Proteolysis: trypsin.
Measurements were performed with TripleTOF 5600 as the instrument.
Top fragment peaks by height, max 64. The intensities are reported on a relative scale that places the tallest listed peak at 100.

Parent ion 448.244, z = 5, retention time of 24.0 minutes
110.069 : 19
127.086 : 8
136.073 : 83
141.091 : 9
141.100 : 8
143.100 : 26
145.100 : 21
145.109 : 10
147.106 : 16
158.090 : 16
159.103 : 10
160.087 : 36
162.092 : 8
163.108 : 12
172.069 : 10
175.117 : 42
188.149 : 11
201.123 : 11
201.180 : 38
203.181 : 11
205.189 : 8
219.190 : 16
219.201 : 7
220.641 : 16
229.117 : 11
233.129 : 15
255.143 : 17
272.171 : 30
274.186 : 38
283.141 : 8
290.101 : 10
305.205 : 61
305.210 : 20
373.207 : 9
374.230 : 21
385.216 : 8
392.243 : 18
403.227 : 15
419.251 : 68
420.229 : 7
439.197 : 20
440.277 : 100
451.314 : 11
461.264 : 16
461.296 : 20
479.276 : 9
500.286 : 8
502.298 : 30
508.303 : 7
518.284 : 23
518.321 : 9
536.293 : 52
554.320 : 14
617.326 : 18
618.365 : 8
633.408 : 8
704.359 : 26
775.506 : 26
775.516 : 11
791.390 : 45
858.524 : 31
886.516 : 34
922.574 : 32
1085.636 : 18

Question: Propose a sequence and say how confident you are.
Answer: [iTRAQ8plex]-SSGPYGGGGQYFAK[iTRAQ8plex]PR 0.99

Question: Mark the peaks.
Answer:
immonium Y	136.073
y1-NH3	158.090
y1	175.117
y2-NH3	255.143
y2	272.171
intact tag	305.210
b1	392.243
internal QYF	439.197
b2-H2O	461.264
b2	479.276
a3	508.303
b3-H2O	518.284
b3	536.293
y4	775.506
y5	922.574
y6	1085.636